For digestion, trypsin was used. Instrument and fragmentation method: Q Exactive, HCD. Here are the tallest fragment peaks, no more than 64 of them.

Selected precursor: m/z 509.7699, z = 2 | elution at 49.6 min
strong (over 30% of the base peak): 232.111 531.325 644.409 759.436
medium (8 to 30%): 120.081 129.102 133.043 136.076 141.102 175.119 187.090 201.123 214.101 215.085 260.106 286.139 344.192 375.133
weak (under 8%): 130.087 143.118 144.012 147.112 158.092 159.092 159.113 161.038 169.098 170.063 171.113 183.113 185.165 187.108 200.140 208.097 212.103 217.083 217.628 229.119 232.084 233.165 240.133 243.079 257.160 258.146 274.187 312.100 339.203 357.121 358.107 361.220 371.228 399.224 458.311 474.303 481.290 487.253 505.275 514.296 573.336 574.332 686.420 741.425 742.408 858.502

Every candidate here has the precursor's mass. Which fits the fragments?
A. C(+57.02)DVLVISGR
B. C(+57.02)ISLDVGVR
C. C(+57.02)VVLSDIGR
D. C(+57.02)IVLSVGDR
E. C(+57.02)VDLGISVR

Candidate E.

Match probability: 99%
Labelled peaks: y1 (175.12), y2 (274.19), y3 (361.22), y4 (474.30), y5 (531.33), y6 (644.41), y7 (759.44), y8 (858.50), b2 (260.11), b3 (375.13), y1-NH3 (158.09), y2-NH3 (257.16), y3-NH3 (344.19), y5-NH3 (514.30), y7-H2O (741.43), y7-NH3 (742.41), b3-H2O (357.12), a1 (133.04), a2 (232.11), internal-LG-CO (143.12), internal-SV-CO (159.11), internal-SV-H2O (169.10), internal-LG (171.11), internal-IS-H2O (183.11), internal-SV (187.11), internal-IS (201.12), internal-DL (229.12), internal-GIS-H2O (240.13), internal-GIS (258.15), internal-DLG (286.14), internal-LGIS (371.23), internal-DLGI (399.22)